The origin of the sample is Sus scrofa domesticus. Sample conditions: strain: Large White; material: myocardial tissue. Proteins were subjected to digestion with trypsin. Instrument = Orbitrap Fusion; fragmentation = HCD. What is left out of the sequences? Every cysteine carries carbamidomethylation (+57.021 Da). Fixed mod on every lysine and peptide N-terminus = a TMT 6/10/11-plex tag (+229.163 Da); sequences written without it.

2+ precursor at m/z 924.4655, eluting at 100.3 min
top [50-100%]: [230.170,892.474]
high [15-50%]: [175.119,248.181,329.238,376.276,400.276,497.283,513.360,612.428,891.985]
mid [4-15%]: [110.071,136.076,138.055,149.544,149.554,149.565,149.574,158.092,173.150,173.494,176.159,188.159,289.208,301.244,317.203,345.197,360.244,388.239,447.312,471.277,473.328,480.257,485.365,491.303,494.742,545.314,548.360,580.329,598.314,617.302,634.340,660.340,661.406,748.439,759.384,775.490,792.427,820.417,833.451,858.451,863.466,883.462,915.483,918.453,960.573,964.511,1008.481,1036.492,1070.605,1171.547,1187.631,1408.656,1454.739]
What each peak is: y1 +K (376.276), y2 +D (491.303), y4 +GL (661.406), y5 +S (748.439), y6 +D (863.466), y7 +T (964.511), b2 +GT (388.239), b3-CH4SO (471.277), b4-CH4SO (634.340), b5-CH4SO (820.417), b7-CH4SO (1036.492), b11-CH4SO (1408.656), a2 (360.244), imm Y (136.076), tag ion (230.170)
Candidate sequences:
- GTM[Oxidation]YWTDSGLDK (prob. 90%)
Modifications: oxidation on M3
Bond coverage: 7 of 11
Stretches of unproven order: G1-T2, M3-W5, G9-L10
Probable second peptide in the scan: VALVYGQM[Oxidation]NEPPGAR (2+), giving y1 (175.119), b2 (400.276), y5 (497.283), b3 (513.360), b4 (612.428), b5 (775.490), b7 (960.573)